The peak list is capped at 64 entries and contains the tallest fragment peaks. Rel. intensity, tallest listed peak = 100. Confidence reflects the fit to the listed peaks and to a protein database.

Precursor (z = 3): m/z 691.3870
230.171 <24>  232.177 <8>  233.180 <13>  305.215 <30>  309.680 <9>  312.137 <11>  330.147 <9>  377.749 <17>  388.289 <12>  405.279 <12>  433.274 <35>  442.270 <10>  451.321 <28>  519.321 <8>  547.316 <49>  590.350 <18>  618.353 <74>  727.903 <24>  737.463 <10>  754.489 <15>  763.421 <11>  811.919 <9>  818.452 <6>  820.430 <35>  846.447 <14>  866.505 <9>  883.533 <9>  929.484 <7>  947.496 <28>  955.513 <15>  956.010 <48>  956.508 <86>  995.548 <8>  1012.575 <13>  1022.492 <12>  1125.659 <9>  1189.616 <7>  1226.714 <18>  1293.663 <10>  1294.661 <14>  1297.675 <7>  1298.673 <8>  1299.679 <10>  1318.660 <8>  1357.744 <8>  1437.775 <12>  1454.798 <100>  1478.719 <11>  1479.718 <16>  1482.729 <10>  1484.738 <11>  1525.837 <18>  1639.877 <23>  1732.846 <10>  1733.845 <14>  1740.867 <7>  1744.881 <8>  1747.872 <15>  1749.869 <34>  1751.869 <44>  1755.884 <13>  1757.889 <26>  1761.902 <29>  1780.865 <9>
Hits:
1. (tmtpro)-QNAPMTLEEFRK(tmtpro) (prob. 0.99)
PTMs: a TMTpro tag on the N-terminus and a TMTpro tag on K12
Formula: C79[13C]14H152N20[15N]4O26S
Theoretical neutral mass: 2071.1381 Da
Error: +0.5 ppm
Intensity explained: 52%
Cleavages seen: 10 of 11
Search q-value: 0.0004
Protein match: Golgi-specific brefeldin A-resistance guanine nucleotide exchange factor 1 (GBF1, Q92538)
Residues: 846-857
Taxon: Homo sapiens
Measured neutral mass: 2071.139 Da
Assignments:
230.171 <24> [?]  232.177 <8> [?]  233.180 <13> [?]  305.215 <30> [intact tag]  309.680 <9> [?]  312.137 <11> [internal PMT-H2O]  330.147 <9> [internal PMT]  377.749 <17> [y3^2]  388.289 <12> [?]  405.279 <12> [a1]  433.274 <35> [b1]  442.270 <10> [y4^2]  451.321 <28> [y1]  519.321 <8> [a2]  547.316 <49> [b2]  590.350 <18> [?]  618.353 <74> [b3]  727.903 <24> [y9^2]  737.463 <10> [y3-NH3]  754.489 <15> [y3]  763.421 <11> [y10^2]  811.919 <9> [?]  818.452 <6> [a5]  820.430 <35> [?]  846.447 <14> [b5]  866.505 <9> [y4-NH3]  883.533 <9> [y4]  929.484 <7> [b6-H2O]  947.496 <28> [b6]  955.513 <15> [?]  956.010 <48> [?]  956.508 <86> [?]  995.548 <8> [y5-NH3]  1012.575 <13> [y5]  1022.492 <12> [?]  1125.659 <9> [y6]  1189.616 <7> [b8]  1226.714 <18> [y7]  1293.663 <10> [?]  1294.661 <14> [?]  1297.675 <7> [?]  1298.673 <8> [?]  1299.679 <10> [?]  1318.660 <8> [b9]  1357.744 <8> [y8]  1437.775 <12> [y9-NH3]  1454.798 <100> [y9]  1478.719 <11> [?]  1479.718 <16> [?]  1482.729 <10> [?]  1484.738 <11> [?]  1525.837 <18> [y10]  1639.877 <23> [y11]  1732.846 <10> [?]  1733.845 <14> [?]  1740.867 <7> [?]  1744.881 <8> [?]  1747.872 <15> [?]  1749.869 <34> [?]  1751.869 <44> [?]  1755.884 <13> [?]  1757.889 <26> [?]  1761.902 <29> [?]  1780.865 <9> [?]

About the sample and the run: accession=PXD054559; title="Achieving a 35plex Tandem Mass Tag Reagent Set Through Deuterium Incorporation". Species sampled: Homo sapiens. Sample details: material: cells. Proteins were cut into peptides with trypsin. MS2 fragmentation method: HCD.